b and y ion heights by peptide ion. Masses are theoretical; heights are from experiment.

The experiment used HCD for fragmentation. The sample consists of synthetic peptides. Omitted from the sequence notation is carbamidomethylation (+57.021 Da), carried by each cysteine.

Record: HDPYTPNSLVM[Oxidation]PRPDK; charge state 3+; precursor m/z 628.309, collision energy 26
-----
  147.1128(3) y1
  253.0931(71) b2
  306.6768(2) y5^2
  359.1925(1) y3
  380.1945(2) y6^2
  413.1799(1) b7^2
  429.7287(5) y7^2
  456.6960(11) b8^2
  486.2708(2) y8^2
  513.2380(5) b9^2
  529.7868(2) y9^2
  562.7722(5) b10^2
  612.3464(21) y5
  614.2569(16) b5
  635.3347(20) y11^2
  685.8585(6) y12^2
  759.3818(18) y6
  762.8668(3) b13^2
  767.3901(3) y13^2
  815.9165(100) y14^2
  825.3526(3) b7
  858.4502(21) y7
  868.9067(5) b15^2
  873.4300(17) y15^2
  912.3846(8) b8
  971.5342(3) y8
  1025.4686(6) b9
  1058.5663(5) y9
  1124.5371(3) b10
  1172.6093(1) y10
  1269.6620(7) y11
-----

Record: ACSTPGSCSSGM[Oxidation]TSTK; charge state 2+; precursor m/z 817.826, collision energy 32
-----
  147.1128(3) y1
  232.0750(51) b2
  248.1605(4) y2
  319.1071(8) b3
  335.1925(5) y3
  420.1548(3) b4
  436.2402(5) y4
  559.7263(1) y11^2
  583.2756(2) y5
  608.2526(90) y12^2
  640.2971(6) y6
  658.7765(10) y13^2
  661.2610(1) b7
  727.3291(7) y7
  814.3611(11) y8
  974.3918(10) y9
  1061.4238(8) y10
  1118.4452(14) y11
  1215.4980(100) y12
  1316.5457(5) y13
  1403.5778(11) y14
-----

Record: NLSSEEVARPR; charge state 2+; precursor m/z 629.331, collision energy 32
-----
  175.1190(33) y1
  228.1343(100) b2
  272.1717(72) y2
  299.6928(25) y5^2
  315.1663(18) b3
  364.2141(43) y6^2
  472.2514(13) y8^2
  515.7675(67) y9^2
  572.3094(49) y10^2
  598.3784(23) y5
  727.4210(32) y6
  856.4636(16) y7
  943.4955(25) y8
  986.4902(29) b9
  1030.5276(95) y9
  1083.5430(12) b10
-----

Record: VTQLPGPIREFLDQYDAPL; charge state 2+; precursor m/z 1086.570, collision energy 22
-----
  201.1234(1) b2
  229.1547(100) y2
  300.1918(11) y3
  329.1819(15) b3
  415.2187(1) y4
  442.2660(11) b4
  539.3188(1) b5
  578.2820(2) y5
  596.3402(1) b6
  706.3406(1) y6
  797.9330(3) b14^2
  806.4771(1) b8
  821.3676(1) y7
  865.9410(9) y15^2
  879.4647(3) b15^2
  922.4831(2) y16^2
  934.4517(1) y8
  936.9781(9) b16^2
  962.5782(1) b9
  972.4967(21) b17^2
  986.5124(1) y17^2
  1021.0231(2) b18^2
  1081.5200(1) y9
  1091.6207(2) b10
  1238.6892(3) b11
  1351.7732(6) b12
  1366.6637(1) y11
  1466.8002(6) b13
  1576.8005(1) y13
  1594.8588(4) b14
  1633.8220(1) y14
  1730.8748(12) y15
  1757.9221(3) b15
  1843.9589(1) y16
  1872.9491(5) b16
  1943.9862(19) b17
-----

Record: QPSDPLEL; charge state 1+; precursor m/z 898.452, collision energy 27
-----
  226.1186(9) b2
  261.1445(8) y2
  313.1506(5) b3
  428.1776(23) b4
  471.2813(100) y4
  525.2303(5) b5
  586.3083(10) y5
  638.3144(13) b6
  673.3403(3) y6
  767.3570(34) b7
  770.3931(14) y7
-----

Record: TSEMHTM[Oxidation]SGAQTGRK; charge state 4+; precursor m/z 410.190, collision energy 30
-----
  147.1128(15) y1
  189.0870(42) b2
  231.1452(13) y4^2
  295.1745(11) y5^2
  330.6930(10) y6^2
  359.2037(13) y7^2
  360.2354(38) y3
  397.1963(2) y11^3
  402.7198(20) y8^2
  440.8764(9) y12^3
  461.2831(100) y4
  476.2375(3) y9^2
  512.9013(25) y14^3
  526.7613(8) y10^2
  589.3416(53) y5
  595.2908(12) y11^2
  660.3787(18) y6
  660.8110(11) y12^2
  717.4002(16) y7
  804.4323(18) y8
-----

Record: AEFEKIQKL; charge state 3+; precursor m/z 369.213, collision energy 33
-----
  132.1019(37) y1
  201.0870(68) b2
  260.1969(100) y2
  315.2209(18) y5^2
  379.7422(8) y6^2
  388.2554(48) y3
  453.2764(19) y7^2
  501.3395(36) y4
  629.4344(52) y5
  758.4771(29) y6
-----

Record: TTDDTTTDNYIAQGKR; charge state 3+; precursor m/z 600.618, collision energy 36
-----
  175.1190(12) y1
  203.1026(28) b2
  280.1692(2) y5^2
  303.2139(3) y2
  318.1296(4) b3
  336.7112(2) y6^2
  360.2354(22) y3
  418.2429(1) y7^2
  433.1565(5) b4
  475.2643(4) y8^2
  488.2939(23) y4
  532.7778(3) y9^2
  534.2042(5) b5
  559.3311(100) y5
  583.3016(7) y10^2
  633.8255(7) y11^2
  672.4152(56) y6
  684.3493(5) y12^2
  741.8628(5) y13^2
  799.3763(2) y14^2
  835.4785(24) y7
  949.5214(24) y8
  1064.5483(28) y9
  1165.5961(25) y10
  1266.6437(8) y11
-----

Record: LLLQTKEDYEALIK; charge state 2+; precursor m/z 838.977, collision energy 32
-----
  147.1128(39) y1
  227.1754(100) b2
  260.1969(43) y2
  340.2595(19) b3
  373.2809(13) y3
  444.3181(20) y4
  468.3181(8) b4
  552.8004(2) b9^2
  554.7979(4) y9^2
  569.3657(7) b5
  573.3607(7) y5
  605.3217(7) y10^2
  617.3217(15) b10^2
  652.8403(16) b11^2
  669.3510(8) y11^2
  697.4607(2) b6
  725.8930(45) y12^2
  736.4240(16) y6
  782.4351(13) y13^2
  826.5033(6) b7
  851.4509(13) y7
  941.5302(9) b8
  980.4935(32) y8
  1104.5935(6) b9
  1108.5885(30) y9
  1209.6361(48) y10
  1233.6361(6) b10
  1304.6732(30) b11
  1337.6947(16) y11
  1417.7573(12) b12
  1450.7788(13) y12
  1530.8414(2) b13
-----

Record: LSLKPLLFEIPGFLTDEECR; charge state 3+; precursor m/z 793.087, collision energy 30
-----
  175.1190(2) y1
  201.1234(4) b2
  314.2074(1) b3
  335.1496(7) y2
  383.2653(1) b7^2
  405.1584(1) y6^2
  442.3024(2) b4
  456.7995(5) b8^2
  461.7004(1) y7^2
  464.1922(4) y3
  521.3208(13) b9^2
  535.2346(1) y8^2
  539.3552(1) b5
  577.8628(1) b10^2
  593.2348(11) y4
  612.2717(100) y10^2
  626.3892(1) b11^2
  652.4392(4) b6
  654.8999(1) b12^2
  668.8137(5) y11^2
  708.2617(12) y5
  728.4341(5) b13^2
  765.5233(15) b7
  809.3094(30) y6
  912.5917(9) b8
  922.3935(16) y7
  968.4797(1) y16^2
  1041.6343(37) b9
  1069.4619(6) y8
  1126.4834(11) y9
  1154.7184(21) b10
  1223.5361(59) y10
  1308.7926(1) b12
  1336.6201(1) y11
  1455.8610(1) b13
-----

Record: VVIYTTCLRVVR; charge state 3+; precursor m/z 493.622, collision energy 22
-----
  175.1190(1) y1
  199.1441(16) b2
  265.1821(1) y4^2
  312.2282(3) b3
  401.7394(1) y6^2
  452.2633(2) y7^2
  502.7871(12) y8^2
  584.3188(36) y9^2
  640.8608(100) y10^2
  690.3950(8) y11^2
  802.4716(1) y6
  1106.6027(1) b9
-----

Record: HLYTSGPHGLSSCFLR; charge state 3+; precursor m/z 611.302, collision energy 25
-----
  175.1190(4) y1
  251.1503(42) b2
  288.2030(1) y2
  414.2136(3) b3
  435.2714(1) y3
  447.2169(19) b8^2
  475.7276(15) b9^2
  515.2612(1) b4
  532.2696(12) b10^2
  538.7689(1) y9^2
  575.7856(4) b11^2
  587.2953(4) y10^2
  595.3021(2) y4
  602.2933(2) b5
  615.8060(5) y11^2
  619.3016(1) b12^2
  659.3148(13) b6
  659.3221(13) y12^2
  682.3341(4) y5
  699.3170(1) b13^2
  709.8459(14) y13^2
  756.3675(2) b7
  769.3661(13) y6
  772.8512(2) b14^2
  791.3776(100) y14^2
  829.3932(2) b15^2
  847.9196(37) y15^2
  882.4502(6) y7
  893.4265(1) b8
  939.4717(18) y8
  1076.5305(2) y9
  1173.5834(1) y10
  1230.6049(1) y11
  1317.6368(1) y12
-----

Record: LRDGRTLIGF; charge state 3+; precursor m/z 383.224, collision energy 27
-----
  166.0863(56) y1
  223.1077(32) y2
  270.1924(5) b2
  299.6746(3) b5^2
  350.1985(13) b6^2
  385.2194(13) b3
  406.7405(76) b7^2
  463.2825(48) b8^2
  491.7932(100) b9^2
  699.3896(1) b6
  812.4737(2) b7
-----

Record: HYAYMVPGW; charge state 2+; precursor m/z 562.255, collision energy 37
-----
  205.0972(100) y1
  262.1186(28) y2
  301.1295(27) b2
  359.1714(38) y3
  372.1666(13) b3
  535.2300(17) b4
  666.2704(15) b5
  765.3389(5) b6
-----